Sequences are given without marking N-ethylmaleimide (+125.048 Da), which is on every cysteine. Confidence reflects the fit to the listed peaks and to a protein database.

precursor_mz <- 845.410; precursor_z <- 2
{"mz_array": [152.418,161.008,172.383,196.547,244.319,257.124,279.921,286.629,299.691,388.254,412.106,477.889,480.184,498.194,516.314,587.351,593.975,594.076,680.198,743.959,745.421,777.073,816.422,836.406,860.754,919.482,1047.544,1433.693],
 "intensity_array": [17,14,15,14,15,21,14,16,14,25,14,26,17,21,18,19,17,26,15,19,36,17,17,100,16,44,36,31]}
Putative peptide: QQGNSQQSSSAAQLQK - 0.90
Mods: none
Molecular formula: C66H112N24O28
Calculated monoisotopic mass: 1688.8078 Da
Matched intensity: 54%
Backbone bonds with an ion: 7 of 15
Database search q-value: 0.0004
From protein: Kismet, isoform C (kis, B7Z002)
Protein's organism: Drosophila melanogaster
Peaks accounted for: {"y3": 388.254, "y4": 516.314, "y5": 587.351, "y7": 745.421, "y9": 919.482, "y10": 1047.544, "y14": 1433.693, "b2": 257.124, "b5-17": 498.194, "precursor-18^2+": 836.406}

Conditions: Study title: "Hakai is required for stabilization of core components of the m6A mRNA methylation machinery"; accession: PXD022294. Taxonomy: Drosophila melanogaster. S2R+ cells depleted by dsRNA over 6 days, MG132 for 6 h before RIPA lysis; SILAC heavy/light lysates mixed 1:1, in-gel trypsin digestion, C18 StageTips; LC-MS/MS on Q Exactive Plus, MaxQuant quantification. The digesting enzyme was trypsin. Fragmentation by HCD; spectra measured on Q Exactive Plus.